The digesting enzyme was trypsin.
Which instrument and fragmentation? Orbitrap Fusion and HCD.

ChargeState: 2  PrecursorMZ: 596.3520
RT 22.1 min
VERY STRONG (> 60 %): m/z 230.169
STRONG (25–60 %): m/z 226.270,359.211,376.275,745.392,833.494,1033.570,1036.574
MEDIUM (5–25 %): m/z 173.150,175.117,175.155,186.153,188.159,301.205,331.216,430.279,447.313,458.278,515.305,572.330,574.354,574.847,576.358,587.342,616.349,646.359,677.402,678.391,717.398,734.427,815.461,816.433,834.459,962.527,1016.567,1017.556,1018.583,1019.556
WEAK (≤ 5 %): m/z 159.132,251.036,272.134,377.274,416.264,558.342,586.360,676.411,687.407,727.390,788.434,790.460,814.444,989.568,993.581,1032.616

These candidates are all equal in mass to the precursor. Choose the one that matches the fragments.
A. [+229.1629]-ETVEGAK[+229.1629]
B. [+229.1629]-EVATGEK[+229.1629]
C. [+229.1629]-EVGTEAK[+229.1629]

(C)

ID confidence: high
Marked peaks: 230.169 [intact tag]; 331.216 [a1]; 359.211 [b1]; 376.275 [y1]; 430.279 [a2]; 447.313 [y2]; 458.278 [b2]; 515.305 [b3]; 558.342 [y3-18]; 576.358 [y3]; 587.342 [precursor-18^2+]; 616.349 [b4]; 677.402 [y4]; 717.398 [y5-17]; 727.390 [b5-18]; 734.427 [y5]; 745.392 [b5]; 788.434 [a6]; 816.433 [b6]; 833.494 [y6]